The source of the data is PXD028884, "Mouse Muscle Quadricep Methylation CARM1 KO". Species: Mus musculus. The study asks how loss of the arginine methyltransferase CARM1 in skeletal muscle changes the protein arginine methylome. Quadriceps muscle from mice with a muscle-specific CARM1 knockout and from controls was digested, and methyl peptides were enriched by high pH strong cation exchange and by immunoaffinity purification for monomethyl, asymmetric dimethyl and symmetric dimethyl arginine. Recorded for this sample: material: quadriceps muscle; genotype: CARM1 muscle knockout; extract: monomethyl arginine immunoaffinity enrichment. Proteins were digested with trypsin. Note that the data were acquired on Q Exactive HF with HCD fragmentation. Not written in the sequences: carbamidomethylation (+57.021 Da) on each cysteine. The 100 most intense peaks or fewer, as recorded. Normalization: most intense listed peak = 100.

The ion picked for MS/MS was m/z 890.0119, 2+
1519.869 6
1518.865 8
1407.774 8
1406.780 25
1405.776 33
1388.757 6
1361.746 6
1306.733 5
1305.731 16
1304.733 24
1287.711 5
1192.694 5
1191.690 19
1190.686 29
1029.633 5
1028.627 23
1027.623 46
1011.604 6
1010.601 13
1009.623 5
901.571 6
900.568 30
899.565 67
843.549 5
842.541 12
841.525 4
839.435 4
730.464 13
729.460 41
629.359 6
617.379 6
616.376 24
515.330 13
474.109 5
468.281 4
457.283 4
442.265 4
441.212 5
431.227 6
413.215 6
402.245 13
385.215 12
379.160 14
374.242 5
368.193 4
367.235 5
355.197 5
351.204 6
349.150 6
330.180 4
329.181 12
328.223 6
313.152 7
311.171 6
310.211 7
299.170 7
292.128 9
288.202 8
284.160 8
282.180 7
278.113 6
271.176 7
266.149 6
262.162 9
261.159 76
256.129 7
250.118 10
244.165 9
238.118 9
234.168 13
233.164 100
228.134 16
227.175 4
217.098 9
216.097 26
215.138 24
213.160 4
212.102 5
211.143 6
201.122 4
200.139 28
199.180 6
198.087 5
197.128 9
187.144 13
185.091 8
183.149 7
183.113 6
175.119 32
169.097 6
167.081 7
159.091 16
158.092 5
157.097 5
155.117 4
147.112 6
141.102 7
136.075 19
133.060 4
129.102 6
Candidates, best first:
1. FLITNYQGILTLNIR [0.99]
Elemental formula: C83H135N21O22
Monoisotopic mass: 1778.0091 Da
Cleavages seen: 13 of 14
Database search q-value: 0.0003
Observed mass: 1778.009 Da
Order not fixed by the main ion series: F1-L2
Explained peaks:
ion	m/z
a2	233.164
b2	261.159
y8	899.565
y9	1027.623
y6	729.460
y12	1405.776
y1	175.119
y8 iso1	900.568
y10	1190.686
int(LN-CO)	200.139
int(TN)	216.097
y12 iso1	1406.780
y5	616.376
int(IT)	215.138
y11	1304.733
y9 iso1	1028.627
y10 iso1	1191.690
Imm-Y	136.075
y11 iso1	1305.731
int(LN)	228.134
int(TNY)	379.160
y9-NH3	1010.601
int(IT-CO)	187.144
y6 iso1	730.464
y3	402.245
a2 iso1	234.168
y4	515.330
int(ITN)	329.181
y3-NH3	385.215
y7	842.541
int(NY-CO)	250.118
int(IT-H2O)	197.128
b2 iso1	262.162
int(YQ)	292.128
y12 iso2	1407.774
y2	288.202
y13	1518.865
int(QGI)	299.170
y2-NH3	271.176
int(LIT-H2O)	310.211
y8 iso2	901.571
y9-NH3 iso1	1011.604
y5 iso1	617.379
y12-NH3	1388.757
int(LI-CO)	199.180
int(YQG)	349.150
int(ITN-H2O)	311.171
y13 iso1	1519.869
int(NY)	278.113
int(LIT)	328.223
y7 iso1	843.549
b3	374.242
y11-NH3	1287.711
y11 iso2	1306.733
y10 iso2	1192.694
y1-NH3	158.092
int(TN-H2O)	198.087
y9 iso2	1029.633
int(LITN)	442.265
b4-H2O	457.283
int(LI)	227.175